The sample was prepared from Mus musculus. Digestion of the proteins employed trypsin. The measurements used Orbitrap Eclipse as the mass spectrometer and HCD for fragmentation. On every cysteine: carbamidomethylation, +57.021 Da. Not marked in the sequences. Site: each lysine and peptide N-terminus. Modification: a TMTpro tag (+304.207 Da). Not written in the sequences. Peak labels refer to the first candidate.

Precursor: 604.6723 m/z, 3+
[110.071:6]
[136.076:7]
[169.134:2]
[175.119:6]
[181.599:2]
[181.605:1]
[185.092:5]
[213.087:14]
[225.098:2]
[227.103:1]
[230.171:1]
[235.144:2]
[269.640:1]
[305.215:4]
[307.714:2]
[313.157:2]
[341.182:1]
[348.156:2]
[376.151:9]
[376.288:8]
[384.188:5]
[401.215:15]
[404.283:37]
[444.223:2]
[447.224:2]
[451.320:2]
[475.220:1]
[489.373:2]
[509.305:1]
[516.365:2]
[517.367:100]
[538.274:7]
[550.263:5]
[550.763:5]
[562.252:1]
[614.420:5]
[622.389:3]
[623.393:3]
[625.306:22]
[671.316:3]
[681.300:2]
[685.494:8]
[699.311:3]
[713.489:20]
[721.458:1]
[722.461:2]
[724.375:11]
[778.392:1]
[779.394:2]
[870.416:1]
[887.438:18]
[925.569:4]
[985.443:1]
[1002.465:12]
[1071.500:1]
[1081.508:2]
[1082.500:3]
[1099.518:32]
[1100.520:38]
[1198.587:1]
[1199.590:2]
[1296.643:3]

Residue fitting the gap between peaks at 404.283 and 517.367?
The difference is 113.084, which corresponds to leucine or isoleucine (L/I), residue mass 113.084.

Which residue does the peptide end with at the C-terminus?
Arginine [R].

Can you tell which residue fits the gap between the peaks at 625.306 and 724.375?
Subtraction gives 99.069, which matches the residue mass of valine (V) (99.068).

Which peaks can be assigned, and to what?
mz,ion
175.12,y1
401.22,y3
538.27,y4
269.64,y4++
625.31,y5
313.16,y5++
724.38,y6
887.44,y7
444.22,y7++
1002.47,y8
1099.52,y9
550.26,y9++
1198.59,y10
404.28,b1
517.37,b2
614.42,b3
713.49,b4
925.57,b6
384.19,y3-NH3
870.42,y7-NH3
985.44,y8-NH3
1081.51,y9-H2O
1082.50,y9-NH3
376.29,a1
489.37,a2
685.49,a4
185.09,int(PD-CO)
213.09,int(PD)
225.10,int(SH)
227.10,int(PE)
376.15,int(PDY)
475.22,int(VPDY)
562.25,int(PDYVS)
699.31,int(PDYVSH)
110.07,immonium H
136.08,immonium Y
305.22,intact tag
550.76,y9++ M+1
1100.52,y9 M+1

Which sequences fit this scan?
VLPVPDYVSHPER (99%)